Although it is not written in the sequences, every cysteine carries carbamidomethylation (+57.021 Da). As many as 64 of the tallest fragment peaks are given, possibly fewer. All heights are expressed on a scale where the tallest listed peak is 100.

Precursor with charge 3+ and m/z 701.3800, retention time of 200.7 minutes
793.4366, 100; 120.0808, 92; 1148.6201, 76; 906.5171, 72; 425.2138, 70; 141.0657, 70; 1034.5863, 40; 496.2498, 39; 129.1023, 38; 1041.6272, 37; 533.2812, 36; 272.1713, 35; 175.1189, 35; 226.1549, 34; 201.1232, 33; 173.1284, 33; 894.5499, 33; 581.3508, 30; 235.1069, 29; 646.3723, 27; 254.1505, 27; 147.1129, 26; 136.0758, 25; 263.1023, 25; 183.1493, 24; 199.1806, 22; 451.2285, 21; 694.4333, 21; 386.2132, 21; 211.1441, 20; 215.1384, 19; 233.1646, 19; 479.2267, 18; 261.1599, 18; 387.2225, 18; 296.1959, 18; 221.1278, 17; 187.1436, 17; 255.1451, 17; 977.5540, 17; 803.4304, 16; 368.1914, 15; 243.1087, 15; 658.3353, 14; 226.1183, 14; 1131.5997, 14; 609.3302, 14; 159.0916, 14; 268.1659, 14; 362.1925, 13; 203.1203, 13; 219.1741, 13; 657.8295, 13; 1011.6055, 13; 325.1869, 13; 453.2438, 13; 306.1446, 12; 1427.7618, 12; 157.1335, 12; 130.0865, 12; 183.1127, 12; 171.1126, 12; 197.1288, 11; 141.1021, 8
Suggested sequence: EGNLTTKPINGAIFIFNPR (99%)
Modifications: none
Molecular formula: C96H152N26O27
Calculated monoisotopic mass: 2101.1320 Da
Error: -6.6 ppm
Cleavages seen: 10 of 18
Protein's organism: Homo sapiens
Peaks accounted for:
793.4366, 100 y6; 120.0808, 92 imm F; 1148.6201, 76 y10; 906.5171, 72 y7; 425.2138, 70 ?; 141.0657, 70 ?; 1034.5863, 40 y9; 496.2498, 39 ?; 129.1023, 38 ?; 1041.6272, 37 ?; 533.2812, 36 y4; 272.1713, 35 y2; 175.1189, 35 y1; 226.1549, 34 ?; 201.1232, 33 ?; 173.1284, 33 ?; 894.5499, 33 ?; 581.3508, 30 ?; 235.1069, 29 ?; 646.3723, 27 y5; 254.1505, 27 ?; 147.1129, 26 ?; 136.0758, 25 ?; 263.1023, 25 ?; 183.1493, 24 ?; 199.1806, 22 ?; 451.2285, 21 ?; 694.4333, 21 ?; 386.2132, 21 y3; 211.1441, 20 ?; 215.1384, 19 ?; 233.1646, 19 ?; 479.2267, 18 ?; 261.1599, 18 ?; 387.2225, 18 ?; 296.1959, 18 ?; 221.1278, 17 ?; 187.1436, 17 ?; 255.1451, 17 y2-NH3; 977.5540, 17 y8; 803.4304, 16 ?; 368.1914, 15 ?; 243.1087, 15 int NGA; 658.3353, 14 ?; 226.1183, 14 ?; 1131.5997, 14 y10-NH3; 609.3302, 14 ?; 159.0916, 14 ?; 268.1659, 14 ?; 362.1925, 13 ?; 203.1203, 13 ?; 219.1741, 13 ?; 657.8295, 13 ?; 1011.6055, 13 ?; 325.1869, 13 int PIN; 453.2438, 13 int PINGA; 306.1446, 12 ?; 1427.7618, 12 ?; 157.1335, 12 ?; 130.0865, 12 ?; 183.1127, 12 ?; 171.1126, 12 ?; 197.1288, 11 ?; 141.1021, 8 ?

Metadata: Sampled organism(s): Homo sapiens. Experimental condition: run type: fraction series; strain: HEK293; material: cells; dose: 250 µg peptide; fraction: 06. For these spectra the fragmentation method was HCD.